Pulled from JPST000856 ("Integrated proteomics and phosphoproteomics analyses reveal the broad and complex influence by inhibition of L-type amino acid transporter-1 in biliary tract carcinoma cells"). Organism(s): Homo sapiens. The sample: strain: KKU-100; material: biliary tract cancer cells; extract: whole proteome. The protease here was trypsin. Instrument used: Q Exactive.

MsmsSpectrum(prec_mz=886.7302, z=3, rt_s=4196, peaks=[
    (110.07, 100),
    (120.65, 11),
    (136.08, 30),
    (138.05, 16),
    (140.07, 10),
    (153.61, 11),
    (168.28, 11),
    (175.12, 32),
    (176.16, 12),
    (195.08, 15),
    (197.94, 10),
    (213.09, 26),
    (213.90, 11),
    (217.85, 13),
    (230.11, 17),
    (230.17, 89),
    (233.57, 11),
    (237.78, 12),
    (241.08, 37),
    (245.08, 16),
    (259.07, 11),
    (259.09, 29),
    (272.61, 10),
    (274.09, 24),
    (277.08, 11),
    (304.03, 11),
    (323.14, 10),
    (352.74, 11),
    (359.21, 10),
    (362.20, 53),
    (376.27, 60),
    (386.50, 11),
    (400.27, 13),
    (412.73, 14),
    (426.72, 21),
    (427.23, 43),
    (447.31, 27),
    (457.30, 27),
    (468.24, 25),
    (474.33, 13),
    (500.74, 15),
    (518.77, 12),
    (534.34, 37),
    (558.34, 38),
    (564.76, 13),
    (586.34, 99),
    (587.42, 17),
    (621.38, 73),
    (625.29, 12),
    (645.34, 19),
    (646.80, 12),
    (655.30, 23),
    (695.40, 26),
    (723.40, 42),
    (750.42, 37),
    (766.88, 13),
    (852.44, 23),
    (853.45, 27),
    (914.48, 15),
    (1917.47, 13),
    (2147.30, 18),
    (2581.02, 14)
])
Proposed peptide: [TMT6plex]-GLGEHEM[Oxidation]EEDEEDYESSAK[TMT6plex]
ID confidence: 0.99
Precursor error: -0.2 ppm | Intensity explained: 60% | Bonds covered: 11 of 18 | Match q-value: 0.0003 | Neutral mass: 2657.169 Da | Residues the ladder does not order: G1-L2, M7-E8, E9-Y14
Labelled peaks: 110.07 -> Imm-H, 586.34 -> b4+, 230.17 -> whole tag, 621.38 -> y4+, 376.27 -> y1+, 362.20 -> b5++, 723.40 -> b5+, 558.34 -> a4+, 750.42 -> y5+, 534.34 -> y3+, 241.08 -> int. EE-H2O, 136.08 -> Imm-Y, 259.09 -> int. EE, 447.31 -> y2+, 457.30 -> b3+, 695.40 -> a5+, 852.44 -> b6+, 426.72 -> b6++, 245.08 -> int. ED, 400.27 -> b2+, 564.76 -> b8++, 277.08 -> int. EM[Oxidation], 259.07 -> int. EM[Oxidation]-H2O